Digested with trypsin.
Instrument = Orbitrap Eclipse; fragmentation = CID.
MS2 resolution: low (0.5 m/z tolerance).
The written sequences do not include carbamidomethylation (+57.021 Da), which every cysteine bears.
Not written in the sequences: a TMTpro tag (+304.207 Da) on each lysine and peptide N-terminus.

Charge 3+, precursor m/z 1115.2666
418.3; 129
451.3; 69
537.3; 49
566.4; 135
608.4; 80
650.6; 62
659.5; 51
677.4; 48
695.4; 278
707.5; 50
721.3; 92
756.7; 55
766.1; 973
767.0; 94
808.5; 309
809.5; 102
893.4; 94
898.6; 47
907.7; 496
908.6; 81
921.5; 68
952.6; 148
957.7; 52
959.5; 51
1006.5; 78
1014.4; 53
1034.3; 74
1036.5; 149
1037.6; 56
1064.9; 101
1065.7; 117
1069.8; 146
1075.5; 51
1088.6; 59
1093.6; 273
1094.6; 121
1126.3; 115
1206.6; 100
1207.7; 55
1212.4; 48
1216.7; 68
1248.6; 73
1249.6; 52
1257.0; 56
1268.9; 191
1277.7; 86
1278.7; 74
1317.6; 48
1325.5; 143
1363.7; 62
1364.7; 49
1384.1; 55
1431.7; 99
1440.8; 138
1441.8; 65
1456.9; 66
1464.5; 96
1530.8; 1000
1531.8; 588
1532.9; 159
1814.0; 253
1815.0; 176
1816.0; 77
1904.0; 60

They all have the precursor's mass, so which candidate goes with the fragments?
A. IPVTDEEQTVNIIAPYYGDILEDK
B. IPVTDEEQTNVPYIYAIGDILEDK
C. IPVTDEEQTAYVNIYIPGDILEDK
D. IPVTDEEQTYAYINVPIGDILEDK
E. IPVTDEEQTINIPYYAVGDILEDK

The peptide is IPVTDEEQTNVPYIYAIGDILEDK (B). The b and y ion matches total 18 for A, 23 for B, 14 for C, 15 for D and 15 for E.

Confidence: secure, 99%
Fragment ions: 451.3 -> y1, 566.4 -> y2, 695.4 -> y3, 808.5 -> y4, 921.5 -> y5, 1036.5 -> y6, 1093.6 -> y7, 1206.6 -> y8, 1277.7 -> y9, 1440.8 -> y10, 1814.0 -> y13, 907.7 -> y13++, 1064.9 -> y16++, 418.3 -> b1, 959.5 -> b6, 1088.6 -> b7, 1216.7 -> b8, 1317.6 -> b9, 1431.7 -> b10, 1530.8 -> b11, 766.1 -> b11++, 1904.0 -> b14, 952.6 -> b14++, 1034.3 -> b15++, 1069.8 -> b16++, 1126.3 -> b17++, 1212.4 -> b19++, 1268.9 -> b20++, 1325.5 -> b21++, 677.4 -> y3-H2O, 1075.5 -> y7-H2O, 898.6 -> y13-H2O++, 1248.6 -> y19-H2O++, 809.5 -> y4 isotope, 1037.6 -> y6 isotope, 1094.6 -> y7 isotope, 1207.7 -> y8 isotope, 1278.7 -> y9 isotope, 1441.8 -> y10 isotope, 1531.8 -> b11 isotope, 1815.0 -> y13 isotope